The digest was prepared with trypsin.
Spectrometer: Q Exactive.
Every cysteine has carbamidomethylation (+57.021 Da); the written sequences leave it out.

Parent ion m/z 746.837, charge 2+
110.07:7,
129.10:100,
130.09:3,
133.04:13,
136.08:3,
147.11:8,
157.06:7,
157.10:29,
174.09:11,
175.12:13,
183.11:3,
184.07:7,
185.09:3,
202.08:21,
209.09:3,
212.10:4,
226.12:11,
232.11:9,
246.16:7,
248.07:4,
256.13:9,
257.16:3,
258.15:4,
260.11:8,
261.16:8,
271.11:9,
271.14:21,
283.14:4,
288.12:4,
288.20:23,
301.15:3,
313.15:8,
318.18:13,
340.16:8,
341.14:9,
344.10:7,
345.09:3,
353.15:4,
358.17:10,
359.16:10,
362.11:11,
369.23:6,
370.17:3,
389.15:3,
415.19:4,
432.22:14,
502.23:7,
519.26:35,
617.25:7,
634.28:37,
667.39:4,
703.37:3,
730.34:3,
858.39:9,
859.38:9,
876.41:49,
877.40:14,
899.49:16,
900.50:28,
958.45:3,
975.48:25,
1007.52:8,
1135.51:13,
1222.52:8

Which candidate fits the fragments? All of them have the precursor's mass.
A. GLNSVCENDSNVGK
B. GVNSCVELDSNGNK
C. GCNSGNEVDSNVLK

Candidate B, GVNSCVELDSNGNK. Ion types: b and y; matched: 1 for A, 12 for B and 1 for C.

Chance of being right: 0.99
Fragment matches: y1 at 147.11, y2 at 261.16, y3 at 318.18, y4 at 432.22, y5 at 519.26, y6 at 634.28, y8 at 876.41, y9 at 975.48, y10 at 1135.51, b2 at 157.10, b3 at 271.14, b4 at 358.17, y1-NH3 at 130.09, y3-NH3 at 301.15, y4-NH3 at 415.19, y5-NH3 at 502.23, y6-NH3 at 617.25, y7-NH3 at 730.34, y8-H2O at 858.39, y9-NH3 at 958.45, b4-H2O at 340.16, b4-NH3 at 341.14, a2 at 129.10, NS-CO internal at 174.09, NS-H2O internal at 184.07, NS internal at 202.08, CV-CO internal at 232.11, SC internal at 248.07, CV internal at 260.11, NSC-H2O internal at 344.10, NSC internal at 362.11, CVE internal at 389.15, imm(C(cam)) at 133.04